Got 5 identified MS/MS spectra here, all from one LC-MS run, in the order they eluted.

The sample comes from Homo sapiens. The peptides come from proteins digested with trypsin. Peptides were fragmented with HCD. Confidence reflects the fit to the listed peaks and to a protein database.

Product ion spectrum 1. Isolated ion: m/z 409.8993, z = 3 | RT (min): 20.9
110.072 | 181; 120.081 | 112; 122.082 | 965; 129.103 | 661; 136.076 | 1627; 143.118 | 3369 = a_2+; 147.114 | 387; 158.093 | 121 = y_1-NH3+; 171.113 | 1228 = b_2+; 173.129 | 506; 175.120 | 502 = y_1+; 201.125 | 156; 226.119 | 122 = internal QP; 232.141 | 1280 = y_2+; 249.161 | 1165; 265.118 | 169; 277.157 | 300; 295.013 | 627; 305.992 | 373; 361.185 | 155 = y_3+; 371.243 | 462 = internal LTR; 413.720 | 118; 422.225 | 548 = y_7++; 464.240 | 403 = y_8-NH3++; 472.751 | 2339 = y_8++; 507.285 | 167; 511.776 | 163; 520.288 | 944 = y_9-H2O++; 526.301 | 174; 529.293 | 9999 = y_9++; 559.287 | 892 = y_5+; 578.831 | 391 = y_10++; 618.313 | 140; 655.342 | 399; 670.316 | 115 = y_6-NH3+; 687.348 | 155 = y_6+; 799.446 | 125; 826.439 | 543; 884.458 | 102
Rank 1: AVLTRQPTEGR (prob. 0.99)
Bonds covered: 9 of 10 | Observed mass: 1226.676 Da

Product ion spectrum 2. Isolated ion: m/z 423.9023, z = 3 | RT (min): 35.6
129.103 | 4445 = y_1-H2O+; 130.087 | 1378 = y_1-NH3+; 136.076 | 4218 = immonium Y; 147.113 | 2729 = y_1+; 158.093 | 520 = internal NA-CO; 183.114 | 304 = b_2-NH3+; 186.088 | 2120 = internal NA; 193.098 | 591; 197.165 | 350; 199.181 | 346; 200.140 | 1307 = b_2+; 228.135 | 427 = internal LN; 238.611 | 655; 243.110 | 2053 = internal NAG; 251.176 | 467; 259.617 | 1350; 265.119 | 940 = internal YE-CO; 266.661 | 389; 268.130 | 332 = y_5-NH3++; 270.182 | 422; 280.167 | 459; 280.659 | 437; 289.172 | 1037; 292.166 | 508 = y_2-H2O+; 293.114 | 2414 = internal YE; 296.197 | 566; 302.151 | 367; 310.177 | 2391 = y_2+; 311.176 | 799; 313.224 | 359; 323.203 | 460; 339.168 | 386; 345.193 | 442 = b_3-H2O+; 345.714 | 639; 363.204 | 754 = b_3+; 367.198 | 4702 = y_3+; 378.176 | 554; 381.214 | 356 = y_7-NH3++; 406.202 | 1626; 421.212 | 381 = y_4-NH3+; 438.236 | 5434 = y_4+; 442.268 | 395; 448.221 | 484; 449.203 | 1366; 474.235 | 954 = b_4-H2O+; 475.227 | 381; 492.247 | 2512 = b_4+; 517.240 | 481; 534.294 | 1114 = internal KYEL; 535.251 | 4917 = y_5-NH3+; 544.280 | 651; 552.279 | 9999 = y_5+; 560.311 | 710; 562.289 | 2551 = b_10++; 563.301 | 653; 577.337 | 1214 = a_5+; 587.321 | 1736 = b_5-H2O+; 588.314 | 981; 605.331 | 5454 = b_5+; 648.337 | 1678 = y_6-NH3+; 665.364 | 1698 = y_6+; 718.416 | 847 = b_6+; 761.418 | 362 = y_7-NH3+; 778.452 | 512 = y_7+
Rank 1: AKYELLNAGYK (prob. 0.99)
Bonds covered: 9 of 10 | Observed mass: 1268.685 Da

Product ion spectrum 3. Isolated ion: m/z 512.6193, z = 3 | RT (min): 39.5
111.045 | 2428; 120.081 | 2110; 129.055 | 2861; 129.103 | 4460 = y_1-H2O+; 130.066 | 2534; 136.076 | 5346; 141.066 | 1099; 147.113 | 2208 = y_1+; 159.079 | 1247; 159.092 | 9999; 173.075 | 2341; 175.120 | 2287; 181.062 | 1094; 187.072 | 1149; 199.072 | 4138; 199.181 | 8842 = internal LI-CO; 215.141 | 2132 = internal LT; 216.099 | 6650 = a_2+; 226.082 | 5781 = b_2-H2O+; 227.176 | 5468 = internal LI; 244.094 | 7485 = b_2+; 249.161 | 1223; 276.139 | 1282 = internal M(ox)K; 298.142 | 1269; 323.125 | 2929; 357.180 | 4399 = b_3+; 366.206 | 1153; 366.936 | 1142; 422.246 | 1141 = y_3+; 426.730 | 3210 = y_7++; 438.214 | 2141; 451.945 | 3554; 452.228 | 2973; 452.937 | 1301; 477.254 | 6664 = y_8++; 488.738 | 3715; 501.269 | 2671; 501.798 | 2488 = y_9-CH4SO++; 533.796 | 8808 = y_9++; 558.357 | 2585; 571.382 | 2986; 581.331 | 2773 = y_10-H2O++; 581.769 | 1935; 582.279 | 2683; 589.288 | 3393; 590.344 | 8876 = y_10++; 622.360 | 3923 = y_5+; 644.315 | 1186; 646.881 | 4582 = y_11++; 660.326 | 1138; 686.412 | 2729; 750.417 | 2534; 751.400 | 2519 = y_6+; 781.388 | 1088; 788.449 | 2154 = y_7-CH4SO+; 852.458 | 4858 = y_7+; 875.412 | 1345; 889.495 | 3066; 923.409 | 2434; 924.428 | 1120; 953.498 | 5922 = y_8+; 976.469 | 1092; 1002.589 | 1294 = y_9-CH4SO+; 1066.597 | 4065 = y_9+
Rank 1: NELILTTESIM(ox)KK (prob. 0.99)
Bonds covered: 9 of 12 | Observed mass: 1534.836 Da

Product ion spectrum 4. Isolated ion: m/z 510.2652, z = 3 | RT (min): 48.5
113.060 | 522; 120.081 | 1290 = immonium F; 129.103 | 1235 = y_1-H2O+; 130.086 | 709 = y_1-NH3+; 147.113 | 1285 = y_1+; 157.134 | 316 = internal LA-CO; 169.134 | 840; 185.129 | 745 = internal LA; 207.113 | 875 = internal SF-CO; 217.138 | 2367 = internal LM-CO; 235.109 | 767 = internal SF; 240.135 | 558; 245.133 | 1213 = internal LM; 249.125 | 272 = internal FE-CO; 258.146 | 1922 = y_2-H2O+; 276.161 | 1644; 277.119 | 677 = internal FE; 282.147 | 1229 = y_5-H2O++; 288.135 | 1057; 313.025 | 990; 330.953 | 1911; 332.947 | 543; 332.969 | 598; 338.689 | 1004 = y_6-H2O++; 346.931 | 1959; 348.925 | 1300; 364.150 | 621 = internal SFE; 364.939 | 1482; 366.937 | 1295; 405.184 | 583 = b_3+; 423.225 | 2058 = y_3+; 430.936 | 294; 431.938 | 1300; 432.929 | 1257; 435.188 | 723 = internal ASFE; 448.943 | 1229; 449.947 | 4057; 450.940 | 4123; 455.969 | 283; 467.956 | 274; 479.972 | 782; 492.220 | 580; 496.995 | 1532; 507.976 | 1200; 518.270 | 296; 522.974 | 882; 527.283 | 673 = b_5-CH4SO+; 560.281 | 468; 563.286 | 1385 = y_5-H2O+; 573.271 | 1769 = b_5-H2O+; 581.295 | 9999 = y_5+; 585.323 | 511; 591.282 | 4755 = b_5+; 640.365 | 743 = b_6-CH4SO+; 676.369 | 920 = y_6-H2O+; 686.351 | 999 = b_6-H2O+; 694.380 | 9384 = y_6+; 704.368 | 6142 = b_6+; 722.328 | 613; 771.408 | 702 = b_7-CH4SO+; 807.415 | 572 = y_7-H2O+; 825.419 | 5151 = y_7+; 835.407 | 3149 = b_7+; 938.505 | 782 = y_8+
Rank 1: M(ox)KESVLMLASFEK (prob. 0.99)
Bonds covered: 7 of 12 | Observed mass: 1527.774 Da

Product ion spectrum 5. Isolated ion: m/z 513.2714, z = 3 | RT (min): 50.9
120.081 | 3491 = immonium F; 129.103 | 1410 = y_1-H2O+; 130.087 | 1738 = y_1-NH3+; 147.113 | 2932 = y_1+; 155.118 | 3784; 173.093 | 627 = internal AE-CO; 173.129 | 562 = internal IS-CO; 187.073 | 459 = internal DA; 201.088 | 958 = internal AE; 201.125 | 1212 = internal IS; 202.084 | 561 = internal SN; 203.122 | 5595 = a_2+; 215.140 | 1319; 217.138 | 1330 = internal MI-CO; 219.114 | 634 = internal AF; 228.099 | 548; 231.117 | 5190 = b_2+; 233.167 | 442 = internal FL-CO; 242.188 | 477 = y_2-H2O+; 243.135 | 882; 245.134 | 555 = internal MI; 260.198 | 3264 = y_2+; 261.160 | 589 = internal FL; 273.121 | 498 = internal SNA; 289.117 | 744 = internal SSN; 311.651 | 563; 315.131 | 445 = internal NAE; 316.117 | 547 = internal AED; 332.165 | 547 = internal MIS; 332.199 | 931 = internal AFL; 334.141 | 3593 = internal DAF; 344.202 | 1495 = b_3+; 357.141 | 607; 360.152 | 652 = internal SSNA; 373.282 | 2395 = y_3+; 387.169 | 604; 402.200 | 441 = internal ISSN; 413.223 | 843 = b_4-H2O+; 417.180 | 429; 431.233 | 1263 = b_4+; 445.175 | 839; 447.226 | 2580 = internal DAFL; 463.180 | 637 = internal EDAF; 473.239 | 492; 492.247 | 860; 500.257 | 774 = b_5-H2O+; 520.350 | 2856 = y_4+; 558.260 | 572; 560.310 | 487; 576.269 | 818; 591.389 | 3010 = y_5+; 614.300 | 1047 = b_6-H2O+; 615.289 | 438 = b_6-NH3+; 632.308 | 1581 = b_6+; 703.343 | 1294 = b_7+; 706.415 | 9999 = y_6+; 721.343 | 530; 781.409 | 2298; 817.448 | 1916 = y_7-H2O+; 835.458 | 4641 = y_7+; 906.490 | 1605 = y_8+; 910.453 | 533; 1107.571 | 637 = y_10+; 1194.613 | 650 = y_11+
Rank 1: VMISSNAEDAFLIK (prob. 0.99)
Bonds covered: 11 of 13 | Observed mass: 1536.792 Da